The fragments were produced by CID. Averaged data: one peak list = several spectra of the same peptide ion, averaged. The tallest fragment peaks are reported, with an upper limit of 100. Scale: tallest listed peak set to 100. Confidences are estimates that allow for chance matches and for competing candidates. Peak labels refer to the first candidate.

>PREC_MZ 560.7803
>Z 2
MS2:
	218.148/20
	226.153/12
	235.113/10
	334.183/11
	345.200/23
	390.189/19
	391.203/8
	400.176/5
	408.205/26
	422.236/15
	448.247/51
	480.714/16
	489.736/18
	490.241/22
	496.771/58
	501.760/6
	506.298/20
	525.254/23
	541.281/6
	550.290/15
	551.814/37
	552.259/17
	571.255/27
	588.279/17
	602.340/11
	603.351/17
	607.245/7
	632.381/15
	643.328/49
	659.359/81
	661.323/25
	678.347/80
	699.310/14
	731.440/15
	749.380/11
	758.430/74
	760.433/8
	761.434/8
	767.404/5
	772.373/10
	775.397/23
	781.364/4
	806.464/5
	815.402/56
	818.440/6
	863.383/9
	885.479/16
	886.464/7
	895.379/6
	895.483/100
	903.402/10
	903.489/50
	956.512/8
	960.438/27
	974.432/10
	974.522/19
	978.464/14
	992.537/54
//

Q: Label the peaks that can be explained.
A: 218.148 = y2; 408.205 = y7^2+; 422.236 = y4; 489.736 = y8^2+; 490.241 = y8^2+ M+1; 525.254 = y9^2+; 550.290 = y5; 552.259 = parent-NH3^2+; 571.255 = b5; 661.323 = y6-NH3; 678.347 = y6; 699.310 = b6; 815.402 = y7; 903.402 = b8; 974.432 = b9; 978.464 = y8

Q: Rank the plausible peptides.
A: AAYHQQFGAK - very strong

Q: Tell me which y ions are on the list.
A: y2, y4, y5, y6, y7, y8 and y9.

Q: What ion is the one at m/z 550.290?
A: m/z 550.290 is labelled y5, which refers to the last 5 residues (QFGAK), charge 1+.

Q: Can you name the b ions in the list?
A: b5, b6, b8 and b9.